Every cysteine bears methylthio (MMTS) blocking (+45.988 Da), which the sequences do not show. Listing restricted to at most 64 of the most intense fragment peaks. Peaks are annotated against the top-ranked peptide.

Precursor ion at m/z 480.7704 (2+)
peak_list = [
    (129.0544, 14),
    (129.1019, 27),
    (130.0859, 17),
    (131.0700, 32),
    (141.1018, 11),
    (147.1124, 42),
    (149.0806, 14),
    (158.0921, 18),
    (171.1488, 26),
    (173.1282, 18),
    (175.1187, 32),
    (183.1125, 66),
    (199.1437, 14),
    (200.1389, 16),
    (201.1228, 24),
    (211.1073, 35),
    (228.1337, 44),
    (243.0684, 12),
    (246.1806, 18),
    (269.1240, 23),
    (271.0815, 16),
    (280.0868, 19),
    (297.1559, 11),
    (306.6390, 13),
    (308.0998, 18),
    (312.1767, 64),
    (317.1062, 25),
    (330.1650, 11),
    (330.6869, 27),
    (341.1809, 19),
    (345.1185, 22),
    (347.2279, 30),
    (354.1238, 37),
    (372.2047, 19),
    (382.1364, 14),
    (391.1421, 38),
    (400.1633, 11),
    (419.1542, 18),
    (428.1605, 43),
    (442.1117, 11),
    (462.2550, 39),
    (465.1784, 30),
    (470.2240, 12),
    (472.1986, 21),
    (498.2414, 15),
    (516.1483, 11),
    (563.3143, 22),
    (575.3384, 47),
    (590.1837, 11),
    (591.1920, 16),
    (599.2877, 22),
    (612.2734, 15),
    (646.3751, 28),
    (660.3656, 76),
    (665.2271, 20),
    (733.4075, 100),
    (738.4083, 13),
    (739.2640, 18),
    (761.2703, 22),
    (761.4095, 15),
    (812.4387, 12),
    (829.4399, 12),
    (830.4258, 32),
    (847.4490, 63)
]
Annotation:
mz,ion
147.1124,y1 +K
246.1806,y2 +V
347.2279,y3 +T
462.2550,y4 +D
575.3384,y5 +L
646.3751,y6 +A
733.4075,y7 +S
847.4490,y8 +N
228.1337,b2 +LN
129.1019,y1-H2O
130.0859,y1-NH3
829.4399,y8-H2O
830.4258,y8-NH3
211.1073,b2-NH3
297.1559,b3-H2O
200.1389,a2
330.1650,internal LDT
Plausible peptides:
  LNSALDTVK - 99%
Modified residues: none
Elemental formula: C41H73N11O15
Calculated mass: 959.5288 Da
Precursor mass error: -2.6 ppm
Intensity explained: 35%
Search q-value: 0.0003
Precursor neutral mass: 959.526 Da

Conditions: The sample analysed here came from Marchantia polymorpha. Digested with trypsin. Instrument: Orbitrap Exploris 480, HCD.